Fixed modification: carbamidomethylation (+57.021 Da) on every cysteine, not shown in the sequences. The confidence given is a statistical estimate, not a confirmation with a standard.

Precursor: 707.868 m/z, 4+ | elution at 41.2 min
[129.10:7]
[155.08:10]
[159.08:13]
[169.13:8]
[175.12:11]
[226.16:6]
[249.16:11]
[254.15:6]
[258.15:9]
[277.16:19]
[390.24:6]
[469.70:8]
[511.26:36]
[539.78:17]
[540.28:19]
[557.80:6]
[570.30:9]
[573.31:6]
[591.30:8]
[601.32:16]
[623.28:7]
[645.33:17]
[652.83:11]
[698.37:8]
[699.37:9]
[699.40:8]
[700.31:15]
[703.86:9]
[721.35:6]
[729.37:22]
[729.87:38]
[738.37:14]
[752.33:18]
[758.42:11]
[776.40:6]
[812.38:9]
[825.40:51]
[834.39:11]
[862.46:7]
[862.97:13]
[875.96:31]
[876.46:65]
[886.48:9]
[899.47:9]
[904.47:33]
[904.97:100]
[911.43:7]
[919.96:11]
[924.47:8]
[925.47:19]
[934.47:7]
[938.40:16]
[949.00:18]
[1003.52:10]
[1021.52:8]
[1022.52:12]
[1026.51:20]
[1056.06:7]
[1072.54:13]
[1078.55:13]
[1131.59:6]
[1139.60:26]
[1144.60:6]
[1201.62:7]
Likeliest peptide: KGFCQVNVVDRPGPPVGPVSFDEVTK 90%
Modified residues: only the fixed ones
Chemical formula: C126H198N34O38S
Monoisotopic mass: 2827.4327 Da
Backbone bonds with an ion: 8 of 25
Source protein: Titin (TTN, Q8WZ42)
Taxon: Homo sapiens
Neutral mass: 2827.443 Da
Fragment annotation: 591.30 = y5; 738.37 = y6; 825.40 = y7; 924.47 = y8; 1021.52 = y9; 511.26 = y9(2+); 1078.55 = y10; 539.78 = y10(2+); 834.39 = b7; 729.37 = b13(2+); 875.96 = b16(2+); 904.47 = b17(2+); 129.10 = y1-H2O; 254.15 = internal PVG; 540.28 = y10(2+) iso1

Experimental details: Sample origin: Homo sapiens. The sample: clinical group: histologically normal; time: adult; material: heart; extract: SDS-PAGE gel protein fractionation; method: gel fractionation, LTQ Orbitrap Velos; fraction: 02. The digesting enzyme was trypsin. Fragmentation | HCD.